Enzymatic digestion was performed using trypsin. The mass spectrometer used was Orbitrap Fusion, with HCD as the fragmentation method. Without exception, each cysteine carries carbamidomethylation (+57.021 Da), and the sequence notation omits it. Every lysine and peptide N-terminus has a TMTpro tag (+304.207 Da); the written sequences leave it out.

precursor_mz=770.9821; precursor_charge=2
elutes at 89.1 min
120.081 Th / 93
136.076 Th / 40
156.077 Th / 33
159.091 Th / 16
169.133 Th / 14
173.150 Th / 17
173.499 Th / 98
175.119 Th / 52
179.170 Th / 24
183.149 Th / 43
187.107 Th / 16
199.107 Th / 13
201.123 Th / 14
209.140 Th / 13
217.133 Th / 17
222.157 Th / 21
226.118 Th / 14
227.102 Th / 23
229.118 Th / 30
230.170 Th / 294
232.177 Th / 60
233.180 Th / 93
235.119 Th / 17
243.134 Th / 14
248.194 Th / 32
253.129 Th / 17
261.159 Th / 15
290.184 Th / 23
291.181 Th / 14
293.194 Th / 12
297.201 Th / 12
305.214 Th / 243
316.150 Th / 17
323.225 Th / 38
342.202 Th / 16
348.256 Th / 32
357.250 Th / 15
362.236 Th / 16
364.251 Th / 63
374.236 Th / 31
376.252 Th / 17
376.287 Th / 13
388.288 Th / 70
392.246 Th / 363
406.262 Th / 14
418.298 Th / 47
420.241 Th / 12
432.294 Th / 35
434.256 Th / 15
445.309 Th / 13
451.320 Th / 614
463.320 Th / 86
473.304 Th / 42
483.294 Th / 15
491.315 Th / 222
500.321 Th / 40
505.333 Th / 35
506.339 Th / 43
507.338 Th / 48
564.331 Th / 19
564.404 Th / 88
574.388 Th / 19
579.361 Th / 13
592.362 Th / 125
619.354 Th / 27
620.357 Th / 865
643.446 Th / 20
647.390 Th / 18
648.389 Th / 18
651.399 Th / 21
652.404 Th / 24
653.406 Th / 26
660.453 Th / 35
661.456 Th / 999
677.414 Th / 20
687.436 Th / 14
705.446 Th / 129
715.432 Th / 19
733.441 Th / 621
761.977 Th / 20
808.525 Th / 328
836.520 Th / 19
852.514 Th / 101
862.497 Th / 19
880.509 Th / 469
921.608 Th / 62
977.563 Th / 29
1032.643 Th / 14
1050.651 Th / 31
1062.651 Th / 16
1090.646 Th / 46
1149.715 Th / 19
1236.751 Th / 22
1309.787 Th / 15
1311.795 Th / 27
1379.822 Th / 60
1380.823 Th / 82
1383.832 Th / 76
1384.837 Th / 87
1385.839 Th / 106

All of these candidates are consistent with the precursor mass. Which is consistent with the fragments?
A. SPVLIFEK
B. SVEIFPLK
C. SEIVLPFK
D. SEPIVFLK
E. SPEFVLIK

Choice B (SVEIFPLK).

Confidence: 99%
What each peak is: y1 = 451.320 | y2 = 564.404 | y3 = 661.456 | y4 = 808.525 | y5 = 921.608 | y6 = 1050.651 | y7 = 1149.715 | b1 = 392.246 | b2 = 491.315 | b3 = 620.357 | b4 = 733.441 | b5 = 880.509 | b6 = 977.563 | b7 = 1090.646 | y3-H2O = 643.446 | y6-H2O = 1032.643 | b2-H2O = 473.304 | b4-H2O = 715.432 | b5-H2O = 862.497 | a1 = 364.251 | a2 = 463.320 | a3 = 592.362 | a4 = 705.446 | a5 = 852.514 | a7 = 1062.651 | precursor-H2O²⁺ = 761.977 | internal VE-CO = 201.123 | internal VE = 229.118 | internal EI = 243.134 | internal IF = 261.159 | internal VEI = 342.202 | F immonium = 120.081 | cleaved tag = 305.214